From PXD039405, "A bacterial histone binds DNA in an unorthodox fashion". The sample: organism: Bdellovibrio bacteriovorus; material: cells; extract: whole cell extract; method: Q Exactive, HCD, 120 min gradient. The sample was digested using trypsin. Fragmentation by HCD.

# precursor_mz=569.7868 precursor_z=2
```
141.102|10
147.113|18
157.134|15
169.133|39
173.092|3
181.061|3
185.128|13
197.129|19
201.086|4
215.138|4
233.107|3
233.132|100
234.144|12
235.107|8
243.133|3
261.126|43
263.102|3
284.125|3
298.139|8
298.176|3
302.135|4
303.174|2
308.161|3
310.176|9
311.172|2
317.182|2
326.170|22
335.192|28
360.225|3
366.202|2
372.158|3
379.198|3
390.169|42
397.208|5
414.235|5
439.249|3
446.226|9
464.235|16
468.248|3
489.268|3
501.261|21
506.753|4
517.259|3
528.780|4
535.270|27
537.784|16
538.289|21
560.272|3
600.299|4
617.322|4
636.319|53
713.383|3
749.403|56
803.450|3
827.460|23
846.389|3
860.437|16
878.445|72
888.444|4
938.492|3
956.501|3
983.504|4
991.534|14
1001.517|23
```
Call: M(ox)LELTAETSK (99%)
Share of listed intensity explained: 71%; Bonds covered: 9 of 9; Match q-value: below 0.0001; Taxon: Bdellovibrio bacteriovorus; Precursor neutral mass: 1137.559 Da
Identified fragments:
a2	233.132
y8	878.445
y7	749.403
y6	636.319
b2	261.126
b3	390.169
y3	335.192
y5	535.270
b3-CH4SO	326.170
precursor-CH4SO 2+ 13C	538.289
b2-CH4SO	197.129
y1	147.113
precursor-CH4SO 2+	537.784
y4	464.235
y8-H2O	860.437
y9	991.534
y2	234.144
y4-H2O	446.226
internal-TAE	302.135
internal-AE	201.086
internal-LT	215.138
internal-TA	173.092
y5-H2O	517.259
internal-LE	243.133
b3-H2O	372.158
internal-TAE-H2O	284.125
y3-H2O	317.182
y7-H2O 2+	366.202